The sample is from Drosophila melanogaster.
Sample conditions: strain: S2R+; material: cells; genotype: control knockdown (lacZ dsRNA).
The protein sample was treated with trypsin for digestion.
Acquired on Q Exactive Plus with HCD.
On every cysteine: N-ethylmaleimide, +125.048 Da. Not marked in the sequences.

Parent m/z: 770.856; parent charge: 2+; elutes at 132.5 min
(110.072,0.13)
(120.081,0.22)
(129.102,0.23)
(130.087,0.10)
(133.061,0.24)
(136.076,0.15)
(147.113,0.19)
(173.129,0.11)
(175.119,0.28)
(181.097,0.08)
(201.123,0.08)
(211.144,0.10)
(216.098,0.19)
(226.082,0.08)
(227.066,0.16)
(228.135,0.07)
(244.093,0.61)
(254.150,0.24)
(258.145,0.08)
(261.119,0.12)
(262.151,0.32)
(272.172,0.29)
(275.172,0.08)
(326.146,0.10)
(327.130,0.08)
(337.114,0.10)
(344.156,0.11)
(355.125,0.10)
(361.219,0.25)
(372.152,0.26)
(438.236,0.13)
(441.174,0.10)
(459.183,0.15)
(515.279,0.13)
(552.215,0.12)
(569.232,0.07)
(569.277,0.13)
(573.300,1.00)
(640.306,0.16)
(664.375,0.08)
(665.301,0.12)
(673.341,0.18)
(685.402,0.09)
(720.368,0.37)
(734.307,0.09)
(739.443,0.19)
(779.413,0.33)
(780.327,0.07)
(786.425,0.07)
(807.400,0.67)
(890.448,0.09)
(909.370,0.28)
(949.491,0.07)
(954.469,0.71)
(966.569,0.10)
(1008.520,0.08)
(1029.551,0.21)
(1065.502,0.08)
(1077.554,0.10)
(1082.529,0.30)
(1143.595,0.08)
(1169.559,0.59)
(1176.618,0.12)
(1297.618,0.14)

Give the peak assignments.
y1 175.12; y2 262.15; y3 361.22; y5 573.30; y6 720.37; y7 807.40; y8 954.47; y9 1082.53; y10 1169.56; y11 1297.62; b2 244.09; b3 372.15; b4 459.18; b6 734.31; y9-NH3 1065.50; y11-H2O^2 640.31; b2-H2O 226.08; b2-NH3 227.07; b3-NH3 355.13; b4-H2O 441.17; b5-H2O 569.23; a2 216.10; a3 344.16; F immonium 120.08

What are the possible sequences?
DQQSQFSFPDVSR
Conf.: 99%
Next best: none in contention

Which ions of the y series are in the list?
y1, y2, y3, y5, y6, y7, y8, y9, y10 and y11.

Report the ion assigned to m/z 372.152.
m/z 372.152 is identified as b3, representing the first 3 residues (DQQ), charge 1+.